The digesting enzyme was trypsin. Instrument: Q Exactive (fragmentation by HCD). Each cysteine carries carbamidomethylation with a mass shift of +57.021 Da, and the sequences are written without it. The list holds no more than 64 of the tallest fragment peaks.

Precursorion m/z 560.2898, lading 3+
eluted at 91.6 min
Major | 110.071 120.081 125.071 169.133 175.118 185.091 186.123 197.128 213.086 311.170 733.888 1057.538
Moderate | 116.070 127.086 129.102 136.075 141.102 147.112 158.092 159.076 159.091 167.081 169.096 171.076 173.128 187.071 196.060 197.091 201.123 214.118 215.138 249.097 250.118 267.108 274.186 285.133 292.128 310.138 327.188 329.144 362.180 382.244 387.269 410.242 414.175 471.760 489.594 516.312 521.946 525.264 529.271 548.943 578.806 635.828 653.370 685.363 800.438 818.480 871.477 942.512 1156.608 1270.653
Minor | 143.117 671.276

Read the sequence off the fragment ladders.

The 3+ precursor ion, m/z 560.2898, has neutral mass 1677.848 Da.

y ions, from the C-terminus, starting at water plus a proton (19.018):
y1 175.118: +156.100 = R
y2 274.186: +99.068 = V
y3 387.269: +113.083 = L/I
y4 516.312: +129.043 = E
y5 653.370: +137.058 = H
y6 800.438: +147.068 = F
y7 871.477: +71.039 = A
y8 942.512: +71.035 = A
y9 1057.538: +115.026 = D
y10 1156.608: +99.070 = V
y11 1270.653: +114.045 = N
Delta (MH+ - last y): 408.20 = a gap (residues unknown)

The b-ion series, read from the N-terminus, with a start of 1.007 (one proton):
b2 213.086: +212.079 = tentatively D + P, order unknown
b3 310.138: +97.052 = P

Given the precursor mass, the b ion at 310.138 and the y ion at 1270.653 break bonds that are 99.07 apart: V

What the steps support is (212.079 Da)PVNVDAAFHELVR; they leave the rest open. I and L are not distinguished.

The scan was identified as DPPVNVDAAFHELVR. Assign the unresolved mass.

DP weighs 212.080, for the gap of 212.079.
The peptide's calculated mass is 1677.847 Da.

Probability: 0.99
Labelled peaks: 110.071 Imm-H, 120.081 Imm-F, 158.092 y1-NH3, 159.076 int DA-CO, 169.133 int PV-CO, 175.118 y1, 185.091 a2, 186.123 int VN-CO, 187.071 int DA, 197.128 int PV, 213.086 b2, 214.118 int VN, 249.097 int HE-H2O, 267.108 int HE, 274.186 y2, 285.133 int FH, 292.128 b3-H2O, 310.138 b3, 311.170 int PVN, 327.188 y5++, 329.144 int NVD, 387.269 y3, 414.175 int FHE, 471.760 y8++, 489.594 y13+++, 516.312 y4, 521.946 y14+++, 525.264 int PVNVD, 529.271 y9++, 578.806 y10++, 635.828 y11++, 653.370 y5, 685.363 y12++, 733.888 y13++, 800.438 y6, 871.477 y7, 942.512 y8, 1057.538 y9, 1156.608 y10, 1270.653 y11